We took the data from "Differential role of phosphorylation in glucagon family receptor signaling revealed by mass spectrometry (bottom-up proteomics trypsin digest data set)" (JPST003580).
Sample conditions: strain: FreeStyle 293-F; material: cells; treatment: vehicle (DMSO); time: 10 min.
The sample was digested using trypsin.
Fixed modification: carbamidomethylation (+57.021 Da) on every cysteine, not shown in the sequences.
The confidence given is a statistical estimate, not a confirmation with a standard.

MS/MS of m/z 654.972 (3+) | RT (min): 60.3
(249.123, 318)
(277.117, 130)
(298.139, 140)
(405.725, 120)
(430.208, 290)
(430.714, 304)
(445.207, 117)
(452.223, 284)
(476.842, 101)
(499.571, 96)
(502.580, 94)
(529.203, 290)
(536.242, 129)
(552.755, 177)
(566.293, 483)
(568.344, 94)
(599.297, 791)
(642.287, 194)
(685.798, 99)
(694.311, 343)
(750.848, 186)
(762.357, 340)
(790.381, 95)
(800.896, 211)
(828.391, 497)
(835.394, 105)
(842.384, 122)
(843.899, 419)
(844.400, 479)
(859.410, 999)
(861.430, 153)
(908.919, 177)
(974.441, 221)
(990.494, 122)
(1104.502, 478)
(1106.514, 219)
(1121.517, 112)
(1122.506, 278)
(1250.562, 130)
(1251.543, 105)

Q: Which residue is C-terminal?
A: R (arginine).

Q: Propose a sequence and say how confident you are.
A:
* FESVIHEFDPYFNYR | confident, 99%

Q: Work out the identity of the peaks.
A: {"249.123": "a2", "277.117": "b2", "430.208": "y6^2", "430.714": "y6^2 M+1", "445.207": "b4-18", "452.223": "y3", "529.203": "internal HEFD", "552.755": "b9^2", "599.297": "y4", "685.798": "y10-17^2", "694.311": "y10^2", "750.848": "y11^2", "762.357": "y5", "835.394": "y13-17^2", "842.384": "y6-17", "843.899": "y13^2", "844.400": "y13^2 M+1", "859.410": "y6", "974.441": "y7", "1104.502": "b9", "1121.517": "y8", "1250.562": "y9"}

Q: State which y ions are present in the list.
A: y3, y4, y5, y6, y7, y8, y9, y10, y11 and y13.